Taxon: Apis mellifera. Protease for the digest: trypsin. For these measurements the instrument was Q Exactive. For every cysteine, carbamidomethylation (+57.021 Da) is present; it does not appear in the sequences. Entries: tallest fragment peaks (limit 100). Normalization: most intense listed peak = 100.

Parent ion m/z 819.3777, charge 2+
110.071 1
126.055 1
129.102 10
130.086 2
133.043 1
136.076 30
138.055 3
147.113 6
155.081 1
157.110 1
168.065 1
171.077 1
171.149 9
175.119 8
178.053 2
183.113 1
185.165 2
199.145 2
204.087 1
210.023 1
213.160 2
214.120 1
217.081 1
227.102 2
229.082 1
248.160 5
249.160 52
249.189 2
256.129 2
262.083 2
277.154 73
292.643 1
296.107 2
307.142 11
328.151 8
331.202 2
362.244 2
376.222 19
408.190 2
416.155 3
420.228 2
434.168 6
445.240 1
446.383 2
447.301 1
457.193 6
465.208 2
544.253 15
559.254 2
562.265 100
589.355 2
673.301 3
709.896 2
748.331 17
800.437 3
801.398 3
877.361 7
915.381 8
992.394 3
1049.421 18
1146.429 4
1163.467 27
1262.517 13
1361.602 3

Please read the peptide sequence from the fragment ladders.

Taking the precursor at m/z 819.3777 with its charge of 2+, we get a neutral mass of 1636.741 Da.

y series | from C-terminus | start H2O + H+ (19.018):
y1 147.113: +128.095 = K
y2 307.142: +160.029 = C(+57.02)
y3 408.190: +101.048 = T
y4 465.208: +57.018 = G
y5 562.265: +97.057 = P
y? 748.331: +186.066 = possibly W, or A + D, or E + G (order not shown)
y? 877.361: +129.030 = E
y? 992.394: +115.033 = D
y? 1049.421: +57.027 = G
y? 1163.467: +114.046 = N
y? 1262.517: +99.050 = V
y? 1361.602: +99.085 = V
How far from the last y ion to MH+? 276.15 = possibly L/I + Y (order not shown)

b series, read from the N-terminus, starting from a proton (1.007):
b2 277.154: +276.147 = possibly L/I + Y (order not shown)
b3 376.222: +99.068 = V

Combined: <276.147>VVNGDE<186.066>PGTCK. These steps give only the mass of each gap.

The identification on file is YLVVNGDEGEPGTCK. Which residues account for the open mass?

276.147 Da is YL, whose residues add up to 276.147.
186.066 Da is GE, whose residues add up to 186.064.
The peptide's calculated mass is 1636.740 Da.

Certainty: confident
Fragment assignments: y1-H2O (129.102) | y1-NH3 (130.086) | imm C(cam) (133.043) | imm Y (136.076) | y1 (147.113) | int(PG) (155.081) | int(VV-CO) (171.149) | int(LV-CO) (185.165) | int(VV) (199.145) | int(LV) (213.160) | int(VN) (214.120) | int(EP) (227.102) | a2 (249.160) | int(PGT) (256.129) | int(TC) (262.083) | b2 (277.154) | y2 (307.142) | b3 (376.222) | y3 (408.190) | int(PGTC) (416.155) | y4 (465.208) | y5-H2O (544.253) | y5 (562.265) | y6-H2O (673.301) | y7 (748.331) | y8 (877.361) | y9 (992.394) | y10 (1049.421) | y11-NH3 (1146.429) | y11 (1163.467) | y12 (1262.517) | y13 (1361.602)